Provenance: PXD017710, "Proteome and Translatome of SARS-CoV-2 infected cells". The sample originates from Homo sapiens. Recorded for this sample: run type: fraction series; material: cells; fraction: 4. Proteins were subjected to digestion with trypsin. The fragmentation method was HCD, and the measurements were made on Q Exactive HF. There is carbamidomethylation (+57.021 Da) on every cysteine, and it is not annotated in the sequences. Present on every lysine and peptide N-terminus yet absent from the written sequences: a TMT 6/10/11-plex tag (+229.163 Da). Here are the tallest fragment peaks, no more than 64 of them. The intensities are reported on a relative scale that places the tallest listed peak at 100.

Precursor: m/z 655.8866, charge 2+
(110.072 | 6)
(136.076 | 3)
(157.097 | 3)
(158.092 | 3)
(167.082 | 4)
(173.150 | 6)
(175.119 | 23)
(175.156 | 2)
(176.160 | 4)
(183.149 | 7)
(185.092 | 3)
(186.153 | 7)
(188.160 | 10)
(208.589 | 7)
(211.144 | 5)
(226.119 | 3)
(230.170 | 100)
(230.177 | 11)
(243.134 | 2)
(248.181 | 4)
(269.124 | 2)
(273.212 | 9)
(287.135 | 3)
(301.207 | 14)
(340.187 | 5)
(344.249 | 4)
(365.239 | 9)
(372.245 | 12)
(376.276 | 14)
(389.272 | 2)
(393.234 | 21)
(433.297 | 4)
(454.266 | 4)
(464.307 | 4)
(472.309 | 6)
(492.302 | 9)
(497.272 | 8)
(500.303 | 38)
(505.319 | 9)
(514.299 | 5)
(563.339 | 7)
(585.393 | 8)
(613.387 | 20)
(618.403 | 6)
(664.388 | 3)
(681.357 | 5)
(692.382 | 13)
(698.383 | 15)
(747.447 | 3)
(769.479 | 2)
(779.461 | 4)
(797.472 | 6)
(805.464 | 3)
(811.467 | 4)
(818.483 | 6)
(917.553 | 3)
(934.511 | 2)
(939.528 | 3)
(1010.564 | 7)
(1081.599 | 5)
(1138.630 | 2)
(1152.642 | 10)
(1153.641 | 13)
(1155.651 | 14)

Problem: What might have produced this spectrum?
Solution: AAQIPSPLER, 0.99

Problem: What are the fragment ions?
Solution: 158.092 = y1-NH3, 175.119 = y1, 230.170 = whole tag, 273.212 = a1, 287.135 = y2-NH3, 301.207 = b1, 340.187 = int(PLE), 344.249 = a2, 372.245 = b2, 472.309 = a3, 497.272 = y4-NH3, 500.303 = b3, 514.299 = y4, 585.393 = a4, 613.387 = b4, 681.357 = y6-NH3, 698.383 = y6, 769.479 = a6, 779.461 = b6-H2O, 797.472 = b6, 811.467 = y7, 939.528 = y8, 1010.564 = y9

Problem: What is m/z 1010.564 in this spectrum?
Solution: At m/z 1010.564 the ion is y9, which denotes the last 9 residues (AQIPSPLER), charge 1+.

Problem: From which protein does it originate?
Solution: Oxysterol-binding protein-related protein 3 (OSBPL3, Q9H4L5), residues 572 to 581.

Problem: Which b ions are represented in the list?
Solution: b1, b2, b3, b4 and b6.

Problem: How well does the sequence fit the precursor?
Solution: Taking 655.8851 as the calculated m/z, the error equals +2.3 ppm.